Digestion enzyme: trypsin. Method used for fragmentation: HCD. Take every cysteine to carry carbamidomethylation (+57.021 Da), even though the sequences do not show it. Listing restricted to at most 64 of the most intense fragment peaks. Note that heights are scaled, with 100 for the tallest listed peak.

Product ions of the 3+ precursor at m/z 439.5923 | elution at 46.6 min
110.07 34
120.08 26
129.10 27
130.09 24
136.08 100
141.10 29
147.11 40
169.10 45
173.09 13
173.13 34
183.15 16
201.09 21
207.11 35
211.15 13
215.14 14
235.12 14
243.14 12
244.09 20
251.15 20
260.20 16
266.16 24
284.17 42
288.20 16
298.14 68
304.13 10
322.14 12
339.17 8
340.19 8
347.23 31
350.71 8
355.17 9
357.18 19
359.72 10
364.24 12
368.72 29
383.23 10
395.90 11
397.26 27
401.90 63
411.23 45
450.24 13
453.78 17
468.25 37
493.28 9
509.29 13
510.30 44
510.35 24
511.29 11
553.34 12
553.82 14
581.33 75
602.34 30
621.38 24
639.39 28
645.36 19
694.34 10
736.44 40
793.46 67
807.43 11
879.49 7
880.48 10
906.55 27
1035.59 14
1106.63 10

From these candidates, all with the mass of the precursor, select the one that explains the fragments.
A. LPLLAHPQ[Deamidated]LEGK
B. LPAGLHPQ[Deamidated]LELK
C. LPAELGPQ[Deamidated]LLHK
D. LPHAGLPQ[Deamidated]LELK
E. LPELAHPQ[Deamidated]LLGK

Choice C (LPAELGPQ[Deamidated]LLHK). For the b and y ions, the match counts are 5 for A, 7 for B, 17 for C, 6 for D and 7 for E.

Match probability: 99%
Assigned peaks: 581.33: b(6), 298.14: PAE internal, 793.46: y(7), 401.90: y(11)^3, 411.23: b(4), 284.17: y(2), 147.11: y(1), 736.44: y(6), 468.25: PAELG internal, 110.07: imm(H), 602.34: y(11)^2, 368.72: y(6)^2, 639.39: y(5), 397.26: y(3), 906.55: y(8), 129.10: y(1)-H2O, 266.16: y(2)-H2O, 130.09: y(1)-NH3, 453.78: y(8)^2, 183.15: a(2), 1035.59: y(9), 553.82: y(10)^2, 509.29: y(9)-H2O^2, 211.15: b(2), 553.34: a(6), 364.24: LLH internal, 807.43: b(8), 1106.63: y(10), 383.23: a(4), 493.28: Q[Deamidated]LLH internal, 340.19: PQ[Deamidated]L internal